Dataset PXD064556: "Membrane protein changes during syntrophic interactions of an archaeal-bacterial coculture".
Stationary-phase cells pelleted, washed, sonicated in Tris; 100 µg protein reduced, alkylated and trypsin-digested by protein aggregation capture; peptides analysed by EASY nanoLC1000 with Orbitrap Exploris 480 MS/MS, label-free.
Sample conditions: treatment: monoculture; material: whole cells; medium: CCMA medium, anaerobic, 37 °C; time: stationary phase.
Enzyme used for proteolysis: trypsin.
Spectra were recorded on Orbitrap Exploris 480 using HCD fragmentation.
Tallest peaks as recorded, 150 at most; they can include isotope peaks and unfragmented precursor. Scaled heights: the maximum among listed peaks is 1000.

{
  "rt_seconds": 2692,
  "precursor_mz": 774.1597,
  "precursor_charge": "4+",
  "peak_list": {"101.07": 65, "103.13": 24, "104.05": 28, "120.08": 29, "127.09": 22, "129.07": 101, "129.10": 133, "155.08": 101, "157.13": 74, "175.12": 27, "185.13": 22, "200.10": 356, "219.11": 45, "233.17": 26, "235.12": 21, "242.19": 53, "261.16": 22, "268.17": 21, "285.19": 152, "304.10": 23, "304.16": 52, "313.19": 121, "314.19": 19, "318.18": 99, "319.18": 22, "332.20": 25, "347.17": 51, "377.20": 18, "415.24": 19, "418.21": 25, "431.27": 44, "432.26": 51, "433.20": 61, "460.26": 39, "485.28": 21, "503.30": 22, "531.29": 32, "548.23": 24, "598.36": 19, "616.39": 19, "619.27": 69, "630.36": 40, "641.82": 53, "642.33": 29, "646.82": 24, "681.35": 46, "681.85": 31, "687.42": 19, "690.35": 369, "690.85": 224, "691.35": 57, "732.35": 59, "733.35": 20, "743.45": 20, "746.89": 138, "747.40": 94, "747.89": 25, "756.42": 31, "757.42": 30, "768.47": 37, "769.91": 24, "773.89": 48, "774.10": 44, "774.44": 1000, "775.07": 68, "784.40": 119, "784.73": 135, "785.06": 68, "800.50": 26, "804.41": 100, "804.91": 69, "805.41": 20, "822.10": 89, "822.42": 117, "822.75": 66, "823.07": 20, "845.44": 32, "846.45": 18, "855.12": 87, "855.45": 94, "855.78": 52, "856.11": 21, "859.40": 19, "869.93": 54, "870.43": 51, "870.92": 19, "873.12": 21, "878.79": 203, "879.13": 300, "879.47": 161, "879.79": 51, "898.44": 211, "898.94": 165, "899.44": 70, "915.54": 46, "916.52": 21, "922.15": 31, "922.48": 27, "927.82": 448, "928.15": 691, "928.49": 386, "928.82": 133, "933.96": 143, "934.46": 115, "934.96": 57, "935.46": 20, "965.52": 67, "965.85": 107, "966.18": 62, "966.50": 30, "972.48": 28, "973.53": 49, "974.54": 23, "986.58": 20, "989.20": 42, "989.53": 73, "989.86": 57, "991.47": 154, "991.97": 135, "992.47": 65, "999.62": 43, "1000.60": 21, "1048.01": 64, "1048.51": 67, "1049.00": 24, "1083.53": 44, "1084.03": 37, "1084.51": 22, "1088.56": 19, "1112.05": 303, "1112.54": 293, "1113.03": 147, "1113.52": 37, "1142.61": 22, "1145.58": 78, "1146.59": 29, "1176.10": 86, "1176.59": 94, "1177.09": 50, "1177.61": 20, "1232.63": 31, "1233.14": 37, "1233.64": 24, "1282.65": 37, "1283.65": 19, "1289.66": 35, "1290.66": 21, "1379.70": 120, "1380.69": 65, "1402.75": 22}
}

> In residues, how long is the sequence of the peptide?
It contains 30 residues.

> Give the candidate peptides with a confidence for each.
- GAAIFAVLKGALDAGMDIPHGDKIIADEER, confident, 99%

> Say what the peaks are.
m/z 928.15: y(26)+++ M+1
m/z 927.82: y(26)+++
m/z 928.49: y(26)+++ M+2
m/z 690.35: y(12)++
m/z 200.10: b(3)
m/z 1112.05: y(21)++
m/z 879.13: y(25)+++ M+1
m/z 690.85: y(12)++ M+1
m/z 898.44: y(16)++
m/z 878.79: y(25)+++
m/z 898.94: y(16)++ M+1
m/z 879.47: y(25)+++ M+2
m/z 991.47: y(18)++
m/z 285.19: a(4)
m/z 933.96: y(17)++
m/z 746.89: y(13)++
m/z 784.73: y(22)+++ M+1
m/z 991.97: y(18)++ M+1
m/z 928.82: y(26)+++ M+3
m/z 313.19: b(4)
m/z 1379.70: y(12)
m/z 784.40: y(22)+++
m/z 822.42: y(23)+++ M+1
m/z 934.46: y(17)++ M+1
m/z 965.85: y(27)+++ M+1
m/z 129.07: b(2)
m/z 804.41: y(14)++
m/z 318.18: int FAV
m/z 747.40: y(13)++ M+1
m/z 855.45: y(24)+++ M+1
m/z 1176.59: y(22)++ M+1
m/z 822.10: y(23)+++
m/z 855.12: y(24)+++
m/z 1176.10: y(22)++
m/z 1145.58: y(10)
m/z 157.13: int AI-CO
m/z 899.44: y(16)++ M+2
m/z 619.27: y(5)
m/z 804.91: y(14)++ M+1
m/z 785.06: y(22)+++ M+2
m/z 965.52: y(27)+++
m/z 1048.51: y(19)++ M+1
m/z 822.75: y(23)+++ M+2
m/z 992.47: y(18)++ M+2
m/z 101.07: a(2)
m/z 1380.69: y(12) M+1
m/z 1048.01: y(19)++
m/z 966.18: y(27)+++ M+2
m/z 433.20: y(3)
m/z 732.35: y(6)
m/z 691.35: y(12)++ M+2
m/z 934.96: y(17)++ M+2
m/z 869.93: y(15)++
m/z 242.19: int LK
m/z 641.82: y(11)++
m/z 855.78: y(24)+++ M+2
m/z 304.16: y(2)
m/z 870.43: y(15)++ M+1
m/z 432.26: a(5)
m/z 1177.09: y(22)++ M+2
m/z 973.53: y(8)
m/z 681.35: y(12)-H2O++
m/z 219.11: int FA
m/z 1083.53: y(20)++
m/z 431.27: int IFAV
m/z 630.36: b(7)
m/z 460.26: b(5)
m/z 1084.03: y(20)++ M+1
m/z 1282.65: y(11)
m/z 845.44: y(7)
m/z 531.29: b(6)
m/z 1232.63: y(23)++
m/z 681.85: y(12)-H2O++ M+1
m/z 1146.59: y(10) M+1
m/z 642.33: y(11)++ M+1
m/z 120.08: imm. F
m/z 104.05: imm. M
m/z 175.12: y(1)
m/z 233.17: int IF-CO
m/z 332.20: int AIF
m/z 747.89: y(13)++ M+2
m/z 548.23: y(4)
m/z 1049.00: y(19)++ M+2
m/z 769.91: prec-NH3++++
m/z 304.10: int GMD
m/z 319.18: int FAV M+1
m/z 185.13: int AI
m/z 503.30: a(6)
m/z 261.16: int IF
m/z 856.11: y(24)+++ M+3
m/z 235.12: int PH
m/z 733.35: y(6) M+1
m/z 1177.61: y(22)++ M+3
m/z 743.45: b(8)
m/z 935.46: y(17)++ M+3
m/z 805.41: y(14)++ M+2
m/z 1088.56: y(9)
m/z 870.92: y(15)++ M+2
m/z 314.19: b(4) M+1
m/z 846.45: y(7) M+1

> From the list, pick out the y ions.
y1, y2, y3, y4, y5, y6, y7, y8, y9, y10, y11, y12, y13, y14, y15, y16, y17, y18, y19, y20, y21, y22, y23, y24, y25, y26 and y27.

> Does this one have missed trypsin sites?
2 altogether: after K9 and K23.

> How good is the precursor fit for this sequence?
With a calculated m/z of 774.1564, the error comes to +4.3 ppm.

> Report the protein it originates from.
Large ribosomal subunit protein uL18 (rpl18, Q6LXD4, Methanococcus maripaludis), residues 113 to 142.